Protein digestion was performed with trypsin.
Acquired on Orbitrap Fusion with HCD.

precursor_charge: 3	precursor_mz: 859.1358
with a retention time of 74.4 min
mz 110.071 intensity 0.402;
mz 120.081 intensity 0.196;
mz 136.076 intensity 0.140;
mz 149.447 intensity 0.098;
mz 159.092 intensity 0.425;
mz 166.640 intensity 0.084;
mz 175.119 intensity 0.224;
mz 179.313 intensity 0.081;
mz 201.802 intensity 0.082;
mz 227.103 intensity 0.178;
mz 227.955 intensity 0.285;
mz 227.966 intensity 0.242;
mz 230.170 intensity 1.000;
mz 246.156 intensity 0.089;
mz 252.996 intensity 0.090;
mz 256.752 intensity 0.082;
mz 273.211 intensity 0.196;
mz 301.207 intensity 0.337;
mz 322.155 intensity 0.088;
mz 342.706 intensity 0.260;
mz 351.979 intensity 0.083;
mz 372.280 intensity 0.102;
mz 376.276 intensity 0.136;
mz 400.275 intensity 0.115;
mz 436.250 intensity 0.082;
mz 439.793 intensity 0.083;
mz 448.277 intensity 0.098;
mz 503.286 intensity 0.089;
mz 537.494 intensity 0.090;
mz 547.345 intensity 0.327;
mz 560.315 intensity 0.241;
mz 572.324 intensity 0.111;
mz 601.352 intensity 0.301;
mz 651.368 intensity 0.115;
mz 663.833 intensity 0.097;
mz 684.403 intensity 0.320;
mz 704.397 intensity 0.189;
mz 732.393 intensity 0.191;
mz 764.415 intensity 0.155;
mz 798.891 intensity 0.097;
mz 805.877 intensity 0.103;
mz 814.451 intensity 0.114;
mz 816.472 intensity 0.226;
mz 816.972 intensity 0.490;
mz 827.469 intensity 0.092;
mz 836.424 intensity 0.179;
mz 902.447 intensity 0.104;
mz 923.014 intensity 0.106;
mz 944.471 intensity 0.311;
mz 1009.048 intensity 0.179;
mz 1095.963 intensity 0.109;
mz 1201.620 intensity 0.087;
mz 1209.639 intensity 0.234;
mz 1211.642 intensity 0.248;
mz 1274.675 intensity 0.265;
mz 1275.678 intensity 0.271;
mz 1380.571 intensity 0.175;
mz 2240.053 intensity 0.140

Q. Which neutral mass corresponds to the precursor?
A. 2574.386 Da, where the mass equals 3 times (m/z − 1.00728).

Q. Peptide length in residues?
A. A total of 19 residues.

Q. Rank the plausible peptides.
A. (+229.16)-AVSNMPDK(+229.16)PEVIFELNTGR
Match confidence: near certain

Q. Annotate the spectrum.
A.
175.119 y1
560.315 y5
836.424 y7
1274.675 y11
816.472 y12++
301.207 b1
400.275 b2
601.352 b4
732.393 b5
944.471 b7
651.368 b8++
764.415 b10++
273.211 a1
372.280 a2
704.397 a5
503.286 internal IFEL
120.081 imm F
230.170 tag ion
1275.678 y11 M+1